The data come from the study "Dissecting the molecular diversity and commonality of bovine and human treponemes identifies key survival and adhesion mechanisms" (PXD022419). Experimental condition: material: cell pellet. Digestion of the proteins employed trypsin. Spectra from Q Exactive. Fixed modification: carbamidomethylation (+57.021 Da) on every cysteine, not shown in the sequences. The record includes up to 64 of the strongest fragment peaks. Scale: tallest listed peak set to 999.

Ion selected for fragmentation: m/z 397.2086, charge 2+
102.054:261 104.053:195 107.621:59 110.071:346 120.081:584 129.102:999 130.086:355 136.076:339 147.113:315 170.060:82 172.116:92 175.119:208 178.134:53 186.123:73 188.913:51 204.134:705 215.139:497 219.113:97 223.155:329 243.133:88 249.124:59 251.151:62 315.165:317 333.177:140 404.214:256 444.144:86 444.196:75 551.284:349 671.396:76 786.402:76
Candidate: LEFAEGK
Confidence: very strong
PTMs: none
Precursor error: +1.1 ppm
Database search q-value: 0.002
Measured neutral mass: 792.403 Da
Order taken from the database: L1-E2
Ions assigned: 129.10 [y1-H2O] | 204.13 [y2] | 120.08 [imm. F] | 215.14 [a2] | 130.09 [y1-NH3] | 551.28 [y5] | 315.17 [y3-H2O] | 147.11 [y1] | 102.05 [imm. E] | 404.21 [y4] | 333.18 [y3] | 219.11 [int(FA)] | 243.13 [b2] | 186.12 [y2-H2O]